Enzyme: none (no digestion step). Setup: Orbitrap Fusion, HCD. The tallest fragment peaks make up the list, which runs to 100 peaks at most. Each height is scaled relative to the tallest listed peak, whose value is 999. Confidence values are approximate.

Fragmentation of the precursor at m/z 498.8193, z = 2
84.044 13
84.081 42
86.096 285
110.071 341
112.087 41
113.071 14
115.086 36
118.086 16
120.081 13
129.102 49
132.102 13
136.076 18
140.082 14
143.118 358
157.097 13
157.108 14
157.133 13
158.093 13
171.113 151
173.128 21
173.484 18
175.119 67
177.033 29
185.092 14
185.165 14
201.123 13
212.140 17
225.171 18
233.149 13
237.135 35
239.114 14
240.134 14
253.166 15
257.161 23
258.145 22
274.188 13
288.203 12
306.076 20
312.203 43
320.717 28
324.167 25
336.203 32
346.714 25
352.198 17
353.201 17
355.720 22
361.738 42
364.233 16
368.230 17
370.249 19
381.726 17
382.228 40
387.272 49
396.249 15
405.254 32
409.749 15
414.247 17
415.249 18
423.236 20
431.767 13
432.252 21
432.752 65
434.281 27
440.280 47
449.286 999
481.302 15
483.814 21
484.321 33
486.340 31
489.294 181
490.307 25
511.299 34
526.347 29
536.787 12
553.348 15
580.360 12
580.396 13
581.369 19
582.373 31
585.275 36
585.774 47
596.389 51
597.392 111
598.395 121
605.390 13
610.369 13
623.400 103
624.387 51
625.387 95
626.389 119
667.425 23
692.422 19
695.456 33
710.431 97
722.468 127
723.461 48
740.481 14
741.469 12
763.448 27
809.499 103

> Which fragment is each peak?
143.12 [a2] | 86.10 [imm(L/I)] | 171.11 [b2] | 722.47 [y6-NH3] | 809.50 [y7-NH3] | 387.27 [y3] | 440.28 [b8 2+] | 361.74 [y6-NH3 2+] | 112.09 [imm(R-NH3)] | 511.30 [b5] | 405.25 [y7-NH3 2+] | 486.34 [y4] | 582.37 [a6] | 490.31 [precursor-NH3 2+] | 257.16 [y2-NH3] | 258.15 [b3] | 370.25 [y6 2+] | 118.09 [y1] | 240.13 [b3-H2O] | 610.37 [b6] | 431.77 [b8-NH3 2+] | 274.19 [y2]

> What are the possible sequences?
#1 GLSPRVIRV, 0.99

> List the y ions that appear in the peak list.
y1, y2, y3, y4 and y6.

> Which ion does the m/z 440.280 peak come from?
Peak at m/z 440.280, assigned b8 2+: the first 8 residues (GLSPRVIR), charge 2+.

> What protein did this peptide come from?
Insulin gene enhancer protein ISL-1 (ISL1, P61371), residues 219 to 227; it is shared, with other genes numbering 1.

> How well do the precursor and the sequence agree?
theoretical_mz=498.8193; error=0.0 ppm.